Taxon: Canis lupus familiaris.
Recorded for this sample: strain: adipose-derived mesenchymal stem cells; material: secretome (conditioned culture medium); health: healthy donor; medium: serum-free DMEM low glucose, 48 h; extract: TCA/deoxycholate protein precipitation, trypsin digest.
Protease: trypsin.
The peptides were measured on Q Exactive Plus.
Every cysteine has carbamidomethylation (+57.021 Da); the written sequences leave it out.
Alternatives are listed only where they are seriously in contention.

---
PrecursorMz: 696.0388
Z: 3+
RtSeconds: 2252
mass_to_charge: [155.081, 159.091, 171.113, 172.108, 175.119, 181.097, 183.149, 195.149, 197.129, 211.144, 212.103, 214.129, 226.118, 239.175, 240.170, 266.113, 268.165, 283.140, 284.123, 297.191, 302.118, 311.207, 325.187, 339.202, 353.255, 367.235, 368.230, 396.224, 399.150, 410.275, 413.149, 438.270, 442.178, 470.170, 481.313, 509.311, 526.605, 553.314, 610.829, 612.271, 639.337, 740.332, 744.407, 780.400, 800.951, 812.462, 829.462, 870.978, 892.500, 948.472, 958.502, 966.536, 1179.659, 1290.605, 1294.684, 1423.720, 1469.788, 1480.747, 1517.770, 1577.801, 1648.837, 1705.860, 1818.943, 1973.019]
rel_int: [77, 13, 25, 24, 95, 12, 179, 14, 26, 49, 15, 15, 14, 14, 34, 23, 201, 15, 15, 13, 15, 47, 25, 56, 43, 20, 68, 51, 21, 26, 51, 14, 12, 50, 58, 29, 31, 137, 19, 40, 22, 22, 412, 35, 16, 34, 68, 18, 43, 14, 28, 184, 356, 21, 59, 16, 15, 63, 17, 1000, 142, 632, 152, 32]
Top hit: LGPLGAPGEDGRPGPP(ox)GSIGIR
Confidence: uncertain
Fragment assignments: 175.119 [y1]; 812.462 [y8]; 966.536 [y10]; 1179.659 [y12]; 1294.684 [y13]; 1423.720 [y14]; 1480.747 [y15]; 1577.801 [y16]; 1648.837 [y17]; 1705.860 [y18]; 1818.943 [y19]; 958.502 [y20^2+]; 1973.019 [y21]; 171.113 [b2]; 268.165 [b3]; 438.270 [b5]; 509.311 [b6]; 553.314 [y11-NH3^2+]; 639.337 [y13-NH3^2+]; 780.400 [y16-H2O^2+]; 240.170 [a3]; 410.275 [a5]; 481.313 [a6]; 155.081 [GP internal]; 183.149 [PL-CO internal]; 211.144 [PL internal]; 214.129 [GR internal]; 226.118 [GAP internal]; 266.113 [PGE-H2O internal]; 283.140 [GAPG internal]; 284.123 [PGE internal]; 325.187 [GPLG internal]; 339.202 [PLGA internal]; 399.150 [PGED internal]; 612.271 [PGEDGR internal]